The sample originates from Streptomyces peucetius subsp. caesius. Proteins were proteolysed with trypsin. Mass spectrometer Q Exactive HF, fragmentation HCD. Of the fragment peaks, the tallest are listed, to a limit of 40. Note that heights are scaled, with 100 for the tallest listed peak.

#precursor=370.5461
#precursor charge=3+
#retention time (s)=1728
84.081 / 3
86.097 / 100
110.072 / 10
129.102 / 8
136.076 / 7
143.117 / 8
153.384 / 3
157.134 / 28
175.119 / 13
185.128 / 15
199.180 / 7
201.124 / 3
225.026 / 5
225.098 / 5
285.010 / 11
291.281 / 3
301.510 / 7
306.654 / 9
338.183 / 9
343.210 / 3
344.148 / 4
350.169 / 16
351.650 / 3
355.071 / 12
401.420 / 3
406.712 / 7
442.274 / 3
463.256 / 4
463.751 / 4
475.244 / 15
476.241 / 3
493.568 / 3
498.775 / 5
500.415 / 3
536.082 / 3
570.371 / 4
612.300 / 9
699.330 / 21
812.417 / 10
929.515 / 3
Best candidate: LALLSHHYR
P(correct): 0.99
Modifications: none; Elemental formula: C51H80N16O12; Calculated mass: 1108.6142 Da; Share of listed intensity explained: 74%; Bond coverage: 8 of 8; Protein match: L-cysteine:1D-myo-inositol 2-amino-2-deoxy-alpha-D-glucopyranoside ligase (mshC, A0ABY6I669); Species: Streptomyces peucetius; Observed mass: 1108.616 Da; Residues whose order the peaks leave open: none
Peak identities: 175.119 is y(1) +R | 338.183 is y(2) +Y | 475.244 is y(3) +H | 612.300 is y(4) +H | 306.654 is y(4)^2+ | 699.330 is y(5) +S | 350.169 is y(5)^2+ | 812.417 is y(6) +L | 406.712 is y(6)^2+ | 463.256 is y(7)^2+ +L | 498.775 is y(8)^2+ +A | 185.128 is b(2) +LA | 157.134 is a(2) | 201.124 is int LS | 225.098 is int SH | 86.097 is Imm-L/I | 110.072 is Imm-H | 136.076 is Imm-Y